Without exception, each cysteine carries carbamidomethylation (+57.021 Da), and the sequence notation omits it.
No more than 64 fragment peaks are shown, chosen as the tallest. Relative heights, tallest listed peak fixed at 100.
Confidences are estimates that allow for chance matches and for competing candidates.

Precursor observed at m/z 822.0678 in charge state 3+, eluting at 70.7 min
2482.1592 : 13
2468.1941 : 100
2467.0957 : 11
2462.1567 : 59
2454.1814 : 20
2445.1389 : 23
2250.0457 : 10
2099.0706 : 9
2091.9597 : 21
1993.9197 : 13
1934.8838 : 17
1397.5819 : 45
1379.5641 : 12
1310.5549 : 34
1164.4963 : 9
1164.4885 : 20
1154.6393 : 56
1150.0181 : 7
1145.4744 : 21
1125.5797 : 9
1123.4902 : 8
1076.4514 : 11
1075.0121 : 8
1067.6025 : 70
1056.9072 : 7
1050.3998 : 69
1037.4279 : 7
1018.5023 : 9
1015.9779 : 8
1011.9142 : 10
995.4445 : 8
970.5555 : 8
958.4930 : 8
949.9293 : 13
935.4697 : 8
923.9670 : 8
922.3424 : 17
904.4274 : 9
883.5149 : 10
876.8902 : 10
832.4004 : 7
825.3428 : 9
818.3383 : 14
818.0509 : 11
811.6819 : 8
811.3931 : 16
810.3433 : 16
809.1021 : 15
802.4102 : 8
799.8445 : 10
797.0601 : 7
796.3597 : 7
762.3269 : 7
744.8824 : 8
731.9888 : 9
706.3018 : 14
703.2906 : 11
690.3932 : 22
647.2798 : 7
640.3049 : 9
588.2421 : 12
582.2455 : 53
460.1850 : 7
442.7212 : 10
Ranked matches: {"SHHGECDVQLFSPSGLIENPIK": "very likely, 90%"}
Modifications: only the fixed ones; Molecular formula: C107H166N30O35S; Intensity explained: 37%; Cleavages seen: 8 of 21; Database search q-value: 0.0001; Order not fixed by the main ion series: S1-V8, G15-E18, N19-K22
Marked peaks:
582.2455	b10^2+
883.5149	y8
922.3424	b8
970.5555	y9
1050.3998	b9
1067.6025	y10
1145.4744	b10-H2O
1154.6393	y11
1310.5549	b11
1379.5641	b12-H2O
1397.5819	b12
1993.9197	b18

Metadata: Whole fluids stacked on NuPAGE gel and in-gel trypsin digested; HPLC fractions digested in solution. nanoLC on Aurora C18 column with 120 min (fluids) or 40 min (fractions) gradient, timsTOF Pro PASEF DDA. The peptides result from digestion with trypsin. Instrument used: timsTOF Pro.